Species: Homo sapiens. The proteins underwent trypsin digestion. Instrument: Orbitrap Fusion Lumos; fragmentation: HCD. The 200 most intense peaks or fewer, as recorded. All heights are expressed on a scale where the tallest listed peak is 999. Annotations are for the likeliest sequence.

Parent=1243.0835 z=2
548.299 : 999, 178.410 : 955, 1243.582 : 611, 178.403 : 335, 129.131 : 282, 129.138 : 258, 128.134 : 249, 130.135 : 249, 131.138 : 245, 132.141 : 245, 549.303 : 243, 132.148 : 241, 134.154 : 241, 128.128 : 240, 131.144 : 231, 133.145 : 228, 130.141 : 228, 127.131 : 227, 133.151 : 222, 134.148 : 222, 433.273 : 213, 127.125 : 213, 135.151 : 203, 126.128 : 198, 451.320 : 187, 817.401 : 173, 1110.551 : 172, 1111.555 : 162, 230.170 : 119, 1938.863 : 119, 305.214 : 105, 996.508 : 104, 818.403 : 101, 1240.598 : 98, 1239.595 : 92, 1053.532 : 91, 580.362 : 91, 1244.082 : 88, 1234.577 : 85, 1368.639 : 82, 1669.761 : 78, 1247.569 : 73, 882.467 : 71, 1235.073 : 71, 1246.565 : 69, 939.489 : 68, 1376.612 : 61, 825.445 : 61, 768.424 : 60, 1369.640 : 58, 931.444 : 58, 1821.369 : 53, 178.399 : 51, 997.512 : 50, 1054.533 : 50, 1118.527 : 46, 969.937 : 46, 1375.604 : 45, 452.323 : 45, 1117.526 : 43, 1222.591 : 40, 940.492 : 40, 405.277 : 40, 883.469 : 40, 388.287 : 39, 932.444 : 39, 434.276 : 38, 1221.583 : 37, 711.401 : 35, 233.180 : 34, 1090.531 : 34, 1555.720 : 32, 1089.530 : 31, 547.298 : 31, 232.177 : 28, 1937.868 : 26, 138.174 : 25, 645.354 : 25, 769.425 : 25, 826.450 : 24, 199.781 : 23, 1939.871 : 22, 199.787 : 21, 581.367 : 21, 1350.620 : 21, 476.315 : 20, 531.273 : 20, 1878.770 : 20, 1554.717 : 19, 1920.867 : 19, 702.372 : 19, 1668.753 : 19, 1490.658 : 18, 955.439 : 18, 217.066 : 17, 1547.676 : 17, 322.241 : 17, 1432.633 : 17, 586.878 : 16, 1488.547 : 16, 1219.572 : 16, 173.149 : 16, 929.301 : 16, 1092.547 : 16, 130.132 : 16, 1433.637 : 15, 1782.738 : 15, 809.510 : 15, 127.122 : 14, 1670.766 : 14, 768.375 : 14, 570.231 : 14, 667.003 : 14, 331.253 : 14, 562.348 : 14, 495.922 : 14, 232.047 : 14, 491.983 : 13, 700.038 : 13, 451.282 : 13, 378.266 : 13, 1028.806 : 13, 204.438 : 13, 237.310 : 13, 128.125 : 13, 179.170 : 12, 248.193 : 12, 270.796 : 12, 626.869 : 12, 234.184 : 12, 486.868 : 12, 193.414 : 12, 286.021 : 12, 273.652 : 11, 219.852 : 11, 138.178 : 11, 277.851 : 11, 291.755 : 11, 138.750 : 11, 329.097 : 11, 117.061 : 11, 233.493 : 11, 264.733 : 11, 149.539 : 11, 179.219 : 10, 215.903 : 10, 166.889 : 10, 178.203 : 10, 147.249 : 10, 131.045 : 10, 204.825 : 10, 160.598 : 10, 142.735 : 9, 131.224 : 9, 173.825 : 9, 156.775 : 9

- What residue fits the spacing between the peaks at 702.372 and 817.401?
  Gap: 115.029 | Match: aspartate (D) | Residue mass: 115.027

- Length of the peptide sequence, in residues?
  Length: 19 residues.

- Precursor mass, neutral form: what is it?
  2484.152 Da. Working: subtract the proton mass 1.00728 from the m/z, then multiply by 2.

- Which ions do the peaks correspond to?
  {"451.320": "y1 +K(tmtpro)", "580.362": "y2 +E", "711.401": "y3 +M", "768.424": "y4 +G", "825.445": "y5 +G", "882.467": "y6 +G", "939.489": "y7 +G", "996.508": "y8 +G", "1053.532": "y9 +G", "1110.551": "y10 +G", "1239.595": "y11 +E", "1368.639": "y12 +E", "1554.717": "y13 +W", "1668.753": "y14 +N", "1937.868": "y17 +PGD", "433.273": "b1 +(tmtpro)-Q", "548.299": "b2 +D", "645.354": "b3 +P", "702.372": "b4 +G", "817.401": "b5 +D", "931.444": "b6 +N", "1117.526": "b7 +W", "1246.565": "b8 +E", "1375.604": "b9 +E", "1432.633": "b10 +G", "562.348": "y2-H2O", "1092.547": "y10-H2O", "1221.583": "y11-H2O", "1350.620": "y12-H2O", "531.273": "b2-NH3", "405.277": "a1", "1089.530": "a7", "1234.577": "precursor-NH3 2+", "570.231": "int. PGDNW", "305.214": "intact tag", "126.128": "reporter ion", "127.122": "reporter ion", "127.125": "reporter ion", "127.131": "reporter ion", "128.125": "reporter ion", "128.128": "reporter ion", "128.134": "reporter ion", "129.131": "reporter ion", "129.138": "reporter ion", "130.132": "reporter ion", "130.135": "reporter ion", "130.141": "reporter ion", "131.138": "reporter ion", "131.144": "reporter ion", "132.141": "reporter ion", "132.148": "reporter ion", "133.145": "reporter ion", "133.151": "reporter ion", "134.148": "reporter ion", "134.154": "reporter ion", "135.151": "reporter ion", "434.276": "b1 13C", "452.323": "y1 13C", "549.303": "b2 13C", "581.367": "y2 13C", "769.425": "y4 13C", "818.403": "b5 13C", "826.450": "y5 13C", "883.469": "y6 13C", "932.444": "b6 13C", "940.492": "y7 13C", "997.512": "y8 13C", "1054.533": "y9 13C", "1090.531": "a7 13C", "1111.555": "y10 13C", "1118.527": "b7 13C", "1222.591": "y11-H2O 13C", "1235.073": "precursor-NH3 2+ 13C", "1240.598": "y11 13C", "1247.569": "b8 13C", "1369.640": "y12 13C", "1376.612": "b9 13C", "1433.637": "b10 13C", "1555.720": "y13 13C"}

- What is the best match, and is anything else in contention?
  1. (tmtpro)-QDPGDNWEEGGGGGGGMEK(tmtpro) (confident, 99%)

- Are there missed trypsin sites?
  No site was missed.